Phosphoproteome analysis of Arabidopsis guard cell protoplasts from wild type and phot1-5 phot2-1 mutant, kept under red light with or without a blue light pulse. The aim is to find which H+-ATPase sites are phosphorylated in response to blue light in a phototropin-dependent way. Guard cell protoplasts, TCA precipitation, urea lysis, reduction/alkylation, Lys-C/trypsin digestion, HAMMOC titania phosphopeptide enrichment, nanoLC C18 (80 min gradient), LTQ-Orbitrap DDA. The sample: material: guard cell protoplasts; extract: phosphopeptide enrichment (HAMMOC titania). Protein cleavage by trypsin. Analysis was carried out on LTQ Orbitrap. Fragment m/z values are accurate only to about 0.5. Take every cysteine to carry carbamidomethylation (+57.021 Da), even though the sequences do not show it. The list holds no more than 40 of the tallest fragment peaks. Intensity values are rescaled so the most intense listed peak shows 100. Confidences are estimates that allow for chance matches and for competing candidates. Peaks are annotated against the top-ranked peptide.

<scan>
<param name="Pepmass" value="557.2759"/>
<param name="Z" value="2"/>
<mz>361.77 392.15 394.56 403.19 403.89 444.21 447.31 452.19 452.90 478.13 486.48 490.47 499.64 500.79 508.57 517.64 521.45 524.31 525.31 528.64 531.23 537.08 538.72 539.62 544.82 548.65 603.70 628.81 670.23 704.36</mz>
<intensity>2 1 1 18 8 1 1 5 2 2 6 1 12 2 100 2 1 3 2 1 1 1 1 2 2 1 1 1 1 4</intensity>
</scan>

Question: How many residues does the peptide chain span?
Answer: Length: 8 residues.

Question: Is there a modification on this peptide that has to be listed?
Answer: Yes, the peptide bears phosphorylation on T3.

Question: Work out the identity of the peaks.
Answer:
- 704.36: y5-18
- 403.19: y6-98(2+)
- 508.57: prec-98(2+)

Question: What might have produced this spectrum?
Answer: LPT(+79.97)YDRLR (high)

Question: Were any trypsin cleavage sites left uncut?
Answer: 1 found, after R6.

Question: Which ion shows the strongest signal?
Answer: The peak at m/z 508.57 is prec-98(2+): the whole peptide after loss of phosphoric acid.